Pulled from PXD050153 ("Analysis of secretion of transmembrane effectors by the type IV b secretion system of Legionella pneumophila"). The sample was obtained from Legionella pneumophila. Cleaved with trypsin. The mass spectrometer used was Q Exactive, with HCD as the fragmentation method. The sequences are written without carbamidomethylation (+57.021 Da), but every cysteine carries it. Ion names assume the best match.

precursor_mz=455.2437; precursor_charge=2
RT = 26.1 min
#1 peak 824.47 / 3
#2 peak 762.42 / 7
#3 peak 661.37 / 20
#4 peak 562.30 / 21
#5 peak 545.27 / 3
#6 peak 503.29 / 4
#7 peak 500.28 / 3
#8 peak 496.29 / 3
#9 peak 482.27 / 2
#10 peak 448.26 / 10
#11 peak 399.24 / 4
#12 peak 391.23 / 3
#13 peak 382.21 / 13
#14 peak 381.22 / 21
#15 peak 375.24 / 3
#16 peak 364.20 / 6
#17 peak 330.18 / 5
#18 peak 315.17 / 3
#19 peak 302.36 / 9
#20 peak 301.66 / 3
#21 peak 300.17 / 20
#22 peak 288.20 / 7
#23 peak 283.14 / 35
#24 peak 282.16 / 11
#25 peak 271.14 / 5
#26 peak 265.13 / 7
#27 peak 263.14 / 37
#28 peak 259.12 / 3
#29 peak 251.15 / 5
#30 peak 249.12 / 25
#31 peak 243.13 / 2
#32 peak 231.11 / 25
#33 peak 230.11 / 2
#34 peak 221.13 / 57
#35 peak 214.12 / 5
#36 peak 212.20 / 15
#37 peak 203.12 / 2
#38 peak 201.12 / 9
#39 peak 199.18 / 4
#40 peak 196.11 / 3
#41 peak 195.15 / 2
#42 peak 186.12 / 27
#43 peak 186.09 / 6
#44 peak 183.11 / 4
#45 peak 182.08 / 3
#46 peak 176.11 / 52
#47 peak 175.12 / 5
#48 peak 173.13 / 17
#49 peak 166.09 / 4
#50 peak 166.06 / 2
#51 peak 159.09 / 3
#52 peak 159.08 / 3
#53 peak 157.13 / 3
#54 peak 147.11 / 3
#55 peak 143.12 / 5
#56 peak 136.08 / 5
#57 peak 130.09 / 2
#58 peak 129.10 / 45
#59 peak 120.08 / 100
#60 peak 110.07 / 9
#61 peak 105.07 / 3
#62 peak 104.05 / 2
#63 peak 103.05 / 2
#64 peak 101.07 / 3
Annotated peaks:
ion	m/z
y1 +F	166.09
y2 +P	263.14
y3 +K	391.23
y4 +G	448.26
y5 +N	562.30
y6 +V	661.37
y7 +T	762.42
b2 +FT	249.12
y5-17	545.27
b2-18	231.11
b3-18	330.18
a2	221.13
internal TV-28	173.13
internal TV-18	183.11
internal GK	186.12
internal TV	201.12
internal VN	214.12
internal VNG	271.14
internal NGK	300.17
internal TVN	315.17
internal VNGK	399.24
Imm-F	120.08
Shortlist:
- FTVNGKPF | 90%
Modified residues: none | Molecular formula: C44H64N10O11 | Monoisotopic mass: 908.4756 Da | Share of listed intensity explained: 56% | Bonds covered: 7 of 7 | Termini: one end was not made by the enzyme